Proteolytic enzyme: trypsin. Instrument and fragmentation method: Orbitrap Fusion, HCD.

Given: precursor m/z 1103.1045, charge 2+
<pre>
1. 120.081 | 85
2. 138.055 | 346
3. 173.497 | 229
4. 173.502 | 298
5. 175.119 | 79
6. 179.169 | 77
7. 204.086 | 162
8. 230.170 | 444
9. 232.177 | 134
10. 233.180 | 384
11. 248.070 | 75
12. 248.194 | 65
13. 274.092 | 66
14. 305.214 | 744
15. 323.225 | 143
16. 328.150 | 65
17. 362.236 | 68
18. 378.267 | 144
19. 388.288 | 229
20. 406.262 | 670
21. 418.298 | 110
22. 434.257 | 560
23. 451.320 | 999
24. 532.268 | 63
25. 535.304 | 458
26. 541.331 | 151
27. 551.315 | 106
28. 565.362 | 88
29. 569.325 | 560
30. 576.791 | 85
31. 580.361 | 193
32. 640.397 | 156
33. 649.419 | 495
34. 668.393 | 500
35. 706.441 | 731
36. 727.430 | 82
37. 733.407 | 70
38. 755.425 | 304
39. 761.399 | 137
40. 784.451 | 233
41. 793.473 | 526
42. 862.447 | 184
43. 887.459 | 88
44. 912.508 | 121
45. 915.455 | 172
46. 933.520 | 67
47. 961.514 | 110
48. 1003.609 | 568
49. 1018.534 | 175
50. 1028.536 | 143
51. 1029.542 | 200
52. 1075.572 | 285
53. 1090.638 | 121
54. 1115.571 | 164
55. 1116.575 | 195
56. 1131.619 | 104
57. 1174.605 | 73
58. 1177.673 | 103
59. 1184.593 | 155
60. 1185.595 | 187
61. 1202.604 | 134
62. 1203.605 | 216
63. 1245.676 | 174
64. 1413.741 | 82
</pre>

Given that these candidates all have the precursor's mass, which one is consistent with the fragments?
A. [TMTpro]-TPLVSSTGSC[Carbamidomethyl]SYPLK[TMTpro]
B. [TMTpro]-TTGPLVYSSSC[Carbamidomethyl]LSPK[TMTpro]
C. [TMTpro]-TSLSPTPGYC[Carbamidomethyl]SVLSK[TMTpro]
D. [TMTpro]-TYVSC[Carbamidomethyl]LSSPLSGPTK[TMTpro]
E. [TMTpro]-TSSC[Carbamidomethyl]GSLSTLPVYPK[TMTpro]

Candidate D, [TMTpro]-TYVSC[Carbamidomethyl]LSSPLSGPTK[TMTpro]. Ion types: b and y; matched: 2 for A, 2 for B, 2 for C, 15 for D and 3 for E.

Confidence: secure
Fragment annotation: 248.07 (int SC[Carbamidomethyl]); 305.21 (tag ion); 378.27 (a_1); 406.26 (b_1); 451.32 (y_1); 541.33 (a_2); 551.32 (b_2-H2O); 569.33 (b_2); 640.40 (a_3); 649.42 (y_3); 668.39 (b_3); 706.44 (y_4); 727.43 (a_4); 755.43 (b_4); 793.47 (y_5); 887.46 (a_5); 915.46 (b_5); 1003.61 (y_7); 1028.54 (b_6); 1090.64 (y_8); 1115.57 (b_7); 1116.58 (b_7+i); 1174.61 (a_8); 1177.67 (y_9); 1184.59 (b_8-H2O); 1185.60 (b_8-H2O+i); 1202.60 (b_8)